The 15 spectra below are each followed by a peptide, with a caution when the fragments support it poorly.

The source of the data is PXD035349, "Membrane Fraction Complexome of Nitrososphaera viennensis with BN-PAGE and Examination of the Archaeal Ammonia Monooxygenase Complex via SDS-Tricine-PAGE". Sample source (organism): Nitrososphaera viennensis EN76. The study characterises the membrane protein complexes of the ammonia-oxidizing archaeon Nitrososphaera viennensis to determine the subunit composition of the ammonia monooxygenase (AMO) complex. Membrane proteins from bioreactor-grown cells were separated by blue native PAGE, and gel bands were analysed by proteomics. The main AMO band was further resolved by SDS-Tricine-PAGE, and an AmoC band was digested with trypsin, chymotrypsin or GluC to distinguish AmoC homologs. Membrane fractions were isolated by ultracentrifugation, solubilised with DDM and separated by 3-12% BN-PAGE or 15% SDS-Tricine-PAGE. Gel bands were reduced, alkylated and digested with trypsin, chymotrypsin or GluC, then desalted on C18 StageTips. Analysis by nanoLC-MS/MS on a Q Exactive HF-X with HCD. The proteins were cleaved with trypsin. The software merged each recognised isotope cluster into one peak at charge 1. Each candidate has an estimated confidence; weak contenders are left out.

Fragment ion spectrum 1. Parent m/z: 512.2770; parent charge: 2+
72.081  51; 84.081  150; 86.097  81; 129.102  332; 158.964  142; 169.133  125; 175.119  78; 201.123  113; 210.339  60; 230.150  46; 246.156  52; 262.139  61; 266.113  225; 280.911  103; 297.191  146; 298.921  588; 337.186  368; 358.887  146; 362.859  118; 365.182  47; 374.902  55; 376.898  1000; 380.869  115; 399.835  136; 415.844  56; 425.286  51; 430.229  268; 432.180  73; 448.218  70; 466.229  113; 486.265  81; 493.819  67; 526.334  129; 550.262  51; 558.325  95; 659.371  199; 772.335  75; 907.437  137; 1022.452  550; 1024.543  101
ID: [Gln->pyro-Glu]-QGPVTKPAKD
Certainty: almost certain
Calculated mass: 1022.5397 Da
Precursor error: -0.2 ppm
Cleavages seen: 5 of 9
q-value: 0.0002
From protein: TPR repeat protein (NVIE_008090, A0A060HN84)
Species: Nitrososphaera viennensis
Precursor neutral mass: 1022.539 Da
Interpreted peaks:
72.081	imm V
84.081	imm K-NH3
262.139	y2+
266.113	b3+
297.191	KPA internal
337.186	b7-H2O++
365.182	b4+
425.286	KPAK internal
430.229	y4+
448.218	b5-H2O+
466.229	b5+
558.325	y5+
659.371	y6+

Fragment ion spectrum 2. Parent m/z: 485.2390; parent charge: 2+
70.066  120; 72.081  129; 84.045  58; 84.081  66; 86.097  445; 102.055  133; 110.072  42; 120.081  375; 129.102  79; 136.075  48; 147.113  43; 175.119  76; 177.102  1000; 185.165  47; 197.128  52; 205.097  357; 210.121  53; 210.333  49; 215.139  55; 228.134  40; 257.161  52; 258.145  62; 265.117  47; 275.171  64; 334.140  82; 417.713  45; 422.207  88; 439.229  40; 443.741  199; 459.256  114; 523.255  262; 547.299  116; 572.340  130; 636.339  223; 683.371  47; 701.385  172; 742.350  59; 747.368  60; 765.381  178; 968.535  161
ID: GFELTM[Oxidation]QK
Certainty: almost certain
Calculated mass: 968.4637 Da
Precursor error: -0.3 ppm
Cleavages seen: 6 of 7
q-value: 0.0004
From protein: Uncharacterized protein (NVIE_013660, A0A060HJZ5)
Species: Nitrososphaera viennensis
Precursor neutral mass: 968.463 Da
Interpreted peaks:
84.045	imm E-H2O
84.081	imm K-NH3
86.097	imm L/I
102.055	imm E
120.081	imm F
129.102	y1-H2O+
147.113	y1+
177.102	a2+
197.128	LT-H2O internal
205.097	b2+
215.139	LT internal
257.161	y2-H2O+
258.145	y2-NH3+
275.171	y2+
334.140	b3+
422.207	y3+
459.256	y4-CH4SO+
523.255	y4+
572.340	y5-CH4SO+
636.339	y5+
701.385	y6-CH4SO+
747.368	y6-H2O+
765.381	y6+

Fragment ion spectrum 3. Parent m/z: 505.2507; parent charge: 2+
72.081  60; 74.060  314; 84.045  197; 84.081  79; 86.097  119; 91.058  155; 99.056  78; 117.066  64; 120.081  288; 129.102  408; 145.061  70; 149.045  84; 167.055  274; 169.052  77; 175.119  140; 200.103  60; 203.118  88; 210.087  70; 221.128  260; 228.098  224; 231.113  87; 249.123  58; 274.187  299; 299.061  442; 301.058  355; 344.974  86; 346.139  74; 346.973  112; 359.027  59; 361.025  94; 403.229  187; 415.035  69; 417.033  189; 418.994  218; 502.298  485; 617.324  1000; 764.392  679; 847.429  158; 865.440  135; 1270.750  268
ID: GSTFDVEVR
Certainty: almost certain
Calculated mass: 1008.4876 Da
Precursor error: -0.8 ppm
Cleavages seen: 7 of 8
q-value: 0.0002
From protein: Emp24/gp25L/p24 family protein (NVIE_023440, A0A060HMA0)
Species: Nitrososphaera viennensis
Precursor neutral mass: 1008.487 Da
Interpreted peaks:
72.081	imm V
74.060	imm T
84.045	imm E-H2O
117.066	a2+
120.081	imm F
145.061	b2+
175.119	y1+
221.128	TF-CO internal
228.098	b3-H2O+
231.113	TF-H2O internal
249.123	TF internal
274.187	y2+
403.229	y3+
502.298	y4+
617.324	y5+
764.392	y6+
847.429	y7-H2O+
865.440	y7+

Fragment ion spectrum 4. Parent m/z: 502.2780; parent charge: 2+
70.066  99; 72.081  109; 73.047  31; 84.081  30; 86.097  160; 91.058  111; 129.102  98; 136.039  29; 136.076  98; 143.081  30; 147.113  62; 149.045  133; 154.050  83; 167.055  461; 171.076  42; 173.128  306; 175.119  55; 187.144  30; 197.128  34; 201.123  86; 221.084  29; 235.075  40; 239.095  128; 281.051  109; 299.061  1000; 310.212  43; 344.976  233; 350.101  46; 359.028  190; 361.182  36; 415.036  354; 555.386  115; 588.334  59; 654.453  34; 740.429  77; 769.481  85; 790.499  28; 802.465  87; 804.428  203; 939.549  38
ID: SM[Oxidation]DVPVIVK
Certainty: highly likely
Calculated mass: 1002.5420 Da
Precursor error: -0.5 ppm
Cleavages seen: 4 of 8
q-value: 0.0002
From protein: Isopentenyl-diphosphate delta-isomerase (fni, A0A060HHI3)
Species: Nitrososphaera viennensis
Precursor neutral mass: 1002.541 Da
Interpreted peaks:
70.066	imm P
72.081	imm V
84.081	imm K-NH3
86.097	imm L/I
129.102	y1-H2O+
147.113	y1+
171.076	b2-CH4SO+
235.075	b2+
350.101	b3+
555.386	y5+
654.453	y6+
769.481	y7+

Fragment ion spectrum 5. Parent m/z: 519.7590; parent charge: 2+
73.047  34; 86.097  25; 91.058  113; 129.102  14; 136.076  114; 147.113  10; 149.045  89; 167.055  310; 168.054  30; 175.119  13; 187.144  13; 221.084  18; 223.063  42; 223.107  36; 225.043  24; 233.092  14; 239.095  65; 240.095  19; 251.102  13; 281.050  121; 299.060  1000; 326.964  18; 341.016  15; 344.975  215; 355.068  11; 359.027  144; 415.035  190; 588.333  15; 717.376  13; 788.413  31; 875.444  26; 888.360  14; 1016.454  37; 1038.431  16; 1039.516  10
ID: YSAEADAAIK
Certainty: highly likely
Calculated mass: 1037.5029 Da
Precursor error: +0.5 ppm
Cleavages seen: 5 of 9
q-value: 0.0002
From protein: Uncharacterized protein (NVIE_007020, A0A060HI14)
Species: Nitrososphaera viennensis
Precursor neutral mass: 1037.503 Da
Interpreted peaks:
86.097	imm L/I
129.102	y1-H2O+
136.076	imm Y
147.113	y1+
223.107	a2+
233.092	b2-H2O+
251.102	b2+
588.333	y6+
717.376	y7+
788.413	y8+
875.444	y9+

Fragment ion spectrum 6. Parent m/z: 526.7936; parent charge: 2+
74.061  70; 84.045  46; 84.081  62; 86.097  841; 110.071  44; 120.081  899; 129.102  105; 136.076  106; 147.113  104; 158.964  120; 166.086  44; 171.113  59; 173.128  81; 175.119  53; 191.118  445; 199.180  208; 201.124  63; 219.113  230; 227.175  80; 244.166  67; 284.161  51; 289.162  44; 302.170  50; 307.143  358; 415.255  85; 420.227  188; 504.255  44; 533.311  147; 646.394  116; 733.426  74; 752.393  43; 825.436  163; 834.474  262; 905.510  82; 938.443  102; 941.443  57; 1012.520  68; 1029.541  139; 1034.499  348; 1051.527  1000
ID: FATSLLIC[Carbamidomethyl]K
Certainty: almost certain
Calculated mass: 1051.5736 Da
Precursor error: -0.9 ppm
Cleavages seen: 8 of 8
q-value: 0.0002
From protein: ABC uptake transporter, substrate-binding protein (NVIE_028050, A0A060HUG7)
Species: Nitrososphaera viennensis
Precursor neutral mass: 1051.573 Da
Interpreted peaks:
74.061	imm T
84.081	imm K-NH3
86.097	imm L/I
120.081	imm F
129.102	y1-H2O+
147.113	y1+
173.128	SL-CO internal
191.118	a2+
199.180	LL-CO internal
201.124	SL internal
219.113	b2+
227.175	LL internal
284.161	TSL-H2O internal
302.170	TSL internal
307.143	y2+
415.255	TSLL internal
420.227	y3+
533.311	y4+
646.394	y5+
733.426	y6+
834.474	y7+
905.510	y8+

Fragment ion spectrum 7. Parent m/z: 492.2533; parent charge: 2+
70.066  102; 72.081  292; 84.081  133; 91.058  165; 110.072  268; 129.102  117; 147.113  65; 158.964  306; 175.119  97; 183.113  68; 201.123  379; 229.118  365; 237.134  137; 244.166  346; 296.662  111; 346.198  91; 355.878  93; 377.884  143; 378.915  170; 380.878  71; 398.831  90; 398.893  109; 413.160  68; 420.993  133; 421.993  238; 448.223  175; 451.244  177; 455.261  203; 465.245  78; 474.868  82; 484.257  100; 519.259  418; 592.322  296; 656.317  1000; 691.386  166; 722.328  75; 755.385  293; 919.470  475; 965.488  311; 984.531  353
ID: EVVHAGM[Oxidation]PK
Certainty: almost certain
Calculated mass: 982.4906 Da
Precursor error: +1.5 ppm
Cleavages seen: 6 of 8
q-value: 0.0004
From protein: Archaeal thermosome (ths5, A0A060HJE7)
Species: Nitrososphaera viennensis
Precursor neutral mass: 982.492 Da
Interpreted peaks:
70.066	imm P
72.081	imm V
84.081	imm K-NH3
110.072	imm H
129.102	y1-H2O+
147.113	y1+
201.123	a2+
229.118	b2+
237.134	VH internal
244.166	y2+
413.160	HAGM[Oxidation] internal
448.223	y4+
455.261	y5-CH4SO+
465.245	b4+
519.259	y5+
592.322	y6-CH4SO+
656.317	y6+
691.386	y7-CH4SO+
722.328	b7-H2O+
755.385	y7+

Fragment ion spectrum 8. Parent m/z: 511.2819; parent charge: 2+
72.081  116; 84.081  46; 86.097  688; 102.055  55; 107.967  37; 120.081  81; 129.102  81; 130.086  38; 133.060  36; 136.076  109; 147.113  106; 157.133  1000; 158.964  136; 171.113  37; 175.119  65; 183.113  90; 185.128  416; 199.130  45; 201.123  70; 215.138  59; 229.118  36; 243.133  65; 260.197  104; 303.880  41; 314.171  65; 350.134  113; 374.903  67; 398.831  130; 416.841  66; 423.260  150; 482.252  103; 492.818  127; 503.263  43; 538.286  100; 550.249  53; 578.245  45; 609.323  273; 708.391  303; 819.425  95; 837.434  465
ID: ALEVADYIK
Certainty: almost certain
Calculated mass: 1020.5492 Da
Precursor error: +0.1 ppm
Cleavages seen: 7 of 8
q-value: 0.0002
From protein: (R)-citramalate synthase (cimA, A0A060HCK4)
Species: Nitrososphaera viennensis
Precursor neutral mass: 1020.549 Da
Interpreted peaks:
72.081	imm V
84.081	imm K-NH3
86.097	imm L/I
102.055	imm E
129.102	y1-H2O+
130.086	y1-NH3+
136.076	imm Y
147.113	y1+
157.133	a2+
171.113	VA internal
185.128	b2+
201.123	EV-CO internal
215.138	LE-CO internal
229.118	EV internal
243.133	LE internal
260.197	y2+
314.171	b3+
350.134	ADY internal
423.260	y3+
538.286	y4+
609.323	y5+
708.391	y6+
819.425	y7-H2O+
837.434	y7+

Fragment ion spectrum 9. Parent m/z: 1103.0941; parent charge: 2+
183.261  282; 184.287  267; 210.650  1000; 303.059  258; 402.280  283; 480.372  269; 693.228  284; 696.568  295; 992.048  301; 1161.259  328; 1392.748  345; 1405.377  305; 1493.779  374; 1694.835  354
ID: LVELGAETPAKNPYVAELYK
Certainty: about even
Precursor neutral mass: 2204.174 Da
Interpreted peaks:
1392.748	y12+
1493.779	y13+

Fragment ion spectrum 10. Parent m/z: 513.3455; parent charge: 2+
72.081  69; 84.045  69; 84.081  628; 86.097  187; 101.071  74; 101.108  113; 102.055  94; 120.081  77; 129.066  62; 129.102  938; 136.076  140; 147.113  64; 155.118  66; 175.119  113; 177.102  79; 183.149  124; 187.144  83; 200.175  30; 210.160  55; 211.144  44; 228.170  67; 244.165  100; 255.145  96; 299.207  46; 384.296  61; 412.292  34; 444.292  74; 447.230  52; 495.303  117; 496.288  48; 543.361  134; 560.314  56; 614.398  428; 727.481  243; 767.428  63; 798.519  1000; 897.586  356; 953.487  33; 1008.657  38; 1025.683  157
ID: KVAIAVVVAR
Certainty: almost certain
Calculated mass: 1024.6757 Da
Precursor error: +0.7 ppm
Cleavages seen: 7 of 9
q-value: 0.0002
From protein: Uncharacterized protein (NVIE_006430, A0A060HNT0)
Species: Nitrososphaera viennensis
Precursor neutral mass: 1024.676 Da
Interpreted peaks:
72.081	imm V
84.081	imm K-NH3
86.097	imm L/I
101.108	a1+
175.119	y1+
200.175	a2+
210.160	b2-H2O+
211.144	b2-NH3+
228.170	b2+
299.207	b3+
384.296	a4+
412.292	b4+
444.292	y4+
543.361	y5+
614.398	y6+
727.481	y7+
798.519	y8+
897.586	y9+
1025.683	precursor+

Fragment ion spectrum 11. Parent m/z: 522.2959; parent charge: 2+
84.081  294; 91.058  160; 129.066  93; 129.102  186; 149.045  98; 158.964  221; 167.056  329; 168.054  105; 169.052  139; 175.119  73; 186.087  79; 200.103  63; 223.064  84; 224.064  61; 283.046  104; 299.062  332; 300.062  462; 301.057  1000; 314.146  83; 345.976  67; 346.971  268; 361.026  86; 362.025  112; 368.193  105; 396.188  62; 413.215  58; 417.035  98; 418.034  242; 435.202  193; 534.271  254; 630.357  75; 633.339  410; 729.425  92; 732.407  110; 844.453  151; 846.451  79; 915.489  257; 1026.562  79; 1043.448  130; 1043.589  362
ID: KADVNIVER
Certainty: highly likely
Calculated mass: 1042.5771 Da
Precursor error: +0.1 ppm
Cleavages seen: 5 of 8
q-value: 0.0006
From protein: Small ribosomal subunit protein uS7 (rps7, A0A060HG35)
Species: Nitrososphaera viennensis
Precursor neutral mass: 1042.577 Da
Interpreted peaks:
84.081	imm K-NH3
175.119	y1+
630.357	y5+
729.425	y6+
844.453	y7+
915.489	y8+
1043.589	precursor+

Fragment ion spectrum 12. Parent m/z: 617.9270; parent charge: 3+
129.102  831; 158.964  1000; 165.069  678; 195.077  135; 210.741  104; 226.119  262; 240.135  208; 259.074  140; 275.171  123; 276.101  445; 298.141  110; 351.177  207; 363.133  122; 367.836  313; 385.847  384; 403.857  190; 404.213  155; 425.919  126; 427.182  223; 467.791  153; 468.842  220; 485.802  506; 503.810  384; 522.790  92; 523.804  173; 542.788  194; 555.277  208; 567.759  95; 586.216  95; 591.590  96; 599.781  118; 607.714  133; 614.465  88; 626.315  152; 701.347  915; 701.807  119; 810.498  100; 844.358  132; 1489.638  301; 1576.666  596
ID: M[Oxidation]QSSGGDDDNKPAEEKAG
Certainty: highly likely
Calculated mass: 1850.7589 Da
Precursor error: +0.2 ppm
Cleavages seen: 6 of 17
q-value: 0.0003
From protein: Monovalent cation/proton antiporter-2 family protein (NVIE_020730, A0A060HLG2)
Species: Nitrososphaera viennensis
Precursor neutral mass: 1850.759 Da
Interpreted peaks:
259.074	b2-NH3+
275.171	y3+
276.101	b2+
298.141	PAE internal
351.177	y7++
363.133	b3+
404.213	y4+
427.182	PAEE internal
555.277	PAEEK internal
626.315	PAEEKA internal
701.347	y7+
701.807	y14++
1489.638	y15+
1576.666	y16+

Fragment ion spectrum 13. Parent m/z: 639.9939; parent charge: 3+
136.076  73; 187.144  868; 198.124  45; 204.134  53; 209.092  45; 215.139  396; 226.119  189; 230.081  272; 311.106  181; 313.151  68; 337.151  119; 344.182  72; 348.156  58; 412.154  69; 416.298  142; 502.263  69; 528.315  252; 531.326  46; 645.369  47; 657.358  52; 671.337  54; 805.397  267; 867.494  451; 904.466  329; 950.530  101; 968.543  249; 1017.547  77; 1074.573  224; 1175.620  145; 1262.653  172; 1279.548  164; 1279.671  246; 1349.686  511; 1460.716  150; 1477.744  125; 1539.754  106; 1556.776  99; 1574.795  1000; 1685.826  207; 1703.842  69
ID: TLEPQSSTGIVC[Carbamidomethyl]NDLRK
Certainty: almost certain
Calculated mass: 1916.9626 Da
Precursor error: -1.4 ppm
Cleavages seen: 13 of 16
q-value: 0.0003
From protein: SpaA-like prealbumin fold domain-containing protein (NVIE_030270, A0A060HLB2)
Species: Nitrososphaera viennensis
Precursor neutral mass: 1916.960 Da
Interpreted peaks:
187.144	a2+
198.124	PQ-CO internal
215.139	b2+
226.119	PQ internal
313.151	PQS internal
344.182	b3+
416.298	y3+
531.326	y4+
645.369	y5+
805.397	y6+
904.466	y7+
1017.547	y8+
1074.573	y9+
1175.620	y10+
1262.653	y11+
1349.686	y12+
1460.716	y13-NH3+
1477.744	y13+
1556.776	y14-H2O+
1574.795	y14+
1685.826	y15-H2O+
1703.842	y15+

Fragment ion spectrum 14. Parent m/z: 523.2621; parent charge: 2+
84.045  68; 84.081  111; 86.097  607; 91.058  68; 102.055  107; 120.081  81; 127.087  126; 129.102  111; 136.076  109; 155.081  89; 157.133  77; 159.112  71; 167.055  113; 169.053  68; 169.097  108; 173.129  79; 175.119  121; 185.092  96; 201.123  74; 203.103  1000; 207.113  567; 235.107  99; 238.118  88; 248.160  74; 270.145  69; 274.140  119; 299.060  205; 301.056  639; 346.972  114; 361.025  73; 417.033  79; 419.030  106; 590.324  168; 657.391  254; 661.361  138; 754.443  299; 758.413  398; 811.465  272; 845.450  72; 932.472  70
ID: TGSLANVEAPS
Certainty: about even
Precursor neutral mass: 1044.510 Da
Interpreted peaks:
84.045	imm E-H2O
86.097	imm L/I
102.055	imm E
185.092	y2-H2O+
203.103	y2+
274.140	y3+

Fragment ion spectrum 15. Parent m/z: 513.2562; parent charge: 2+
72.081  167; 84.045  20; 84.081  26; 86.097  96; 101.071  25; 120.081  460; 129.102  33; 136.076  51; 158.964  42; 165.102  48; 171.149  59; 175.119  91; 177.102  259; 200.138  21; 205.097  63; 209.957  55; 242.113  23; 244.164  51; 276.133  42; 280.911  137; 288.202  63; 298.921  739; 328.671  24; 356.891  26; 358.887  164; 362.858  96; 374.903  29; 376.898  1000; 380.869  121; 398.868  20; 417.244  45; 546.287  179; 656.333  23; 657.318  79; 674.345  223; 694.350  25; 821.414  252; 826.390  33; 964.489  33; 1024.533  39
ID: GFFQEEIR
Certainty: almost certain
Calculated mass: 1024.4978 Da
Precursor error: +0.1 ppm
Cleavages seen: 6 of 7
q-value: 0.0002
From protein: Methylmalonyl-CoA mutase, large subunit (mut, A0A060HUM7)
Species: Nitrososphaera viennensis
Precursor neutral mass: 1024.498 Da
Interpreted peaks:
84.045	imm E-H2O
86.097	imm L/I
101.071	imm Q
120.081	imm F
175.119	y1+
177.102	a2+
205.097	b2+
288.202	y2+
328.671	y5-H2O++
417.244	y3+
546.287	y4+
656.333	y5-H2O+
657.318	y5-NH3+
674.345	y5+
821.414	y6+